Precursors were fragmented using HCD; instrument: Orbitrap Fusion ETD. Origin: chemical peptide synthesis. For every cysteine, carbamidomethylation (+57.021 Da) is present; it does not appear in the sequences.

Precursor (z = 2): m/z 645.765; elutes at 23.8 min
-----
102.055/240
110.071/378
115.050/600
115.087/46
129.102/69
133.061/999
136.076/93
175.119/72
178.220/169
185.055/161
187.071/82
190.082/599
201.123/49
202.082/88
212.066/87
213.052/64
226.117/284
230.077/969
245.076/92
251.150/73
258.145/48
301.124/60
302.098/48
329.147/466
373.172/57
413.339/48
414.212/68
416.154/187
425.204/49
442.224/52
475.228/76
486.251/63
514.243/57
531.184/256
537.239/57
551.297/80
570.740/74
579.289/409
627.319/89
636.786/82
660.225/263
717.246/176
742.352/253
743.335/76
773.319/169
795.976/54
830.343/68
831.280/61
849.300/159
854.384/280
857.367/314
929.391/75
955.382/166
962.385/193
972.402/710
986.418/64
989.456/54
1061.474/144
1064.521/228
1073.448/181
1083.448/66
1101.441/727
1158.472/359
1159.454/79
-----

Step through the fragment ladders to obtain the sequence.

Precursor neutral mass is 1289.515 Da (m/z 645.765, charge state 2+).

The y ladder begins at 19.018 (water plus a proton) and is read from the C-terminus:
y 133.061: +114.043 = possibly N, or G + G
y 190.082: +57.021 = G
y 849.300: +659.218 = residues not identified by this step
y 962.385: +113.085 = L/I
The gap from the last y ion to the whole peptide (MH+) is 328.14, which corresponds to residues not identified by this step

b series, read from the N-terminus, beginning at a proton (1.007):
b2 230.077: +229.070 = a gap that may be D + N (this step gives no order)
b3 329.147: +99.070 = V
b4 442.224: +113.077 = L/I
b5 579.289: +137.065 = H
b6 742.352: +163.063 = Y
b7 857.367: +115.015 = D
b8 972.402: +115.035 = D
b9 1101.441: +129.039 = E
b10 1158.472: +57.031 = G
Delta mass, final b ion to full peptide (MH+ minus water): 114.04 = possibly N, or G + G

These steps get as far as (229.070 Da)VLHYDDEG(114.043 Da), leaving the gaps open. L is written for L/I.

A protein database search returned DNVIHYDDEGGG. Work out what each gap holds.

229.070: DN, 229.070 by calculation
114.043: GG, 114.043 by calculation
Total: 1289.516 Da calculated, 1289.515 Da from the precursor.

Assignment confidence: 99%
Fragment assignments: 133.061 is y2+, 190.082 is y3+, 849.300 is y8+, 962.385 is y9+, 230.077 is b2+, 329.147 is b3+, 442.224 is b4+, 579.289 is b5+, 742.352 is b6+, 857.367 is b7+, 972.402 is b8+, 1101.441 is b9+, 1158.472 is b10+, 115.050 is y2-H2O+, 831.280 is y8-H2O+, 212.066 is b2-H2O+, 213.052 is b2-NH3+, 425.204 is b4-NH3+, 955.382 is b8-NH3+, 1083.448 is b9-H2O+, 570.740 is b10-H2O++, 202.082 is a2+, 551.297 is a5+, 1073.448 is a9+, 187.071 is internal EG, 245.076 is internal DE, 251.150 is internal IH, 301.124 is internal HY, 302.098 is internal DEG, 414.212 is internal IHY, 416.154 is internal HYD, 531.184 is internal HYDD, 102.055 is E immonium, 110.071 is H immonium, 136.076 is Y immonium